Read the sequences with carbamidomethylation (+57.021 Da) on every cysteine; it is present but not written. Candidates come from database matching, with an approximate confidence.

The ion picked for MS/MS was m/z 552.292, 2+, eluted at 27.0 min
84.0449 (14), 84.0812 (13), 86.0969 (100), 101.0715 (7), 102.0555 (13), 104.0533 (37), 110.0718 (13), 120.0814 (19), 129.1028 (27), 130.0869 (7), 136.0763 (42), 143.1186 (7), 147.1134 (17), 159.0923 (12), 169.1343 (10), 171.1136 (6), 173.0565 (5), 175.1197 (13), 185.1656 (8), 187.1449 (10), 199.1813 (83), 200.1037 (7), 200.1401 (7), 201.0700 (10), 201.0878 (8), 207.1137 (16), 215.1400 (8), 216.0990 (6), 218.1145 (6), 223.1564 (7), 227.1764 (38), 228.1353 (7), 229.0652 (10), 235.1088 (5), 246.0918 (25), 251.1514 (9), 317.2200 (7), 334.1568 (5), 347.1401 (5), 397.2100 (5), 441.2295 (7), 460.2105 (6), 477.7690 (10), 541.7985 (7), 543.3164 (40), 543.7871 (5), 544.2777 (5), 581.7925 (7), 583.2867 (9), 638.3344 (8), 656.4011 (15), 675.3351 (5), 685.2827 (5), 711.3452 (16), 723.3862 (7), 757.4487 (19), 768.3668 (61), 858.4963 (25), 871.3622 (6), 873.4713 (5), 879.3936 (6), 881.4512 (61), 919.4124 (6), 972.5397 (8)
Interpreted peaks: imm. E-H2O (84.0449); imm. K-NH3 (84.0812); imm. L/I (86.0969); imm. E (102.0555); imm. M (104.0533); y1-H2O (129.1028); y1-NH3 (130.0869); y1 (147.1134); b2-NH3 (229.0652); b2 (246.0918); y3 (317.2200); b3 (347.1401); int LPEG (397.2100); y9-H2O^2+ (477.7690); y5 (543.3164); y6 (656.4011); y7 (757.4487); y8 (858.4963); y9 (972.5397)
Putative peptide: MNTTLPEGIK, confident, 99%
Chemical formula: C47H82N12O16S; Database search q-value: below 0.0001

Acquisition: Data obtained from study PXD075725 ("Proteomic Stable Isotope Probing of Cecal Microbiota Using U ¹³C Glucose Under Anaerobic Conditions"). Sample conditions: organism: mouse cecal microbiota; treatment: 100% U-13C glucose labelling; medium: deoxygenated M9 medium with 0.3 g/L sodium thioglycolate; setting: anaerobic incubation. The protease used was trypsin. Instrument: Orbitrap Fusion Lumos; fragmentation: HCD.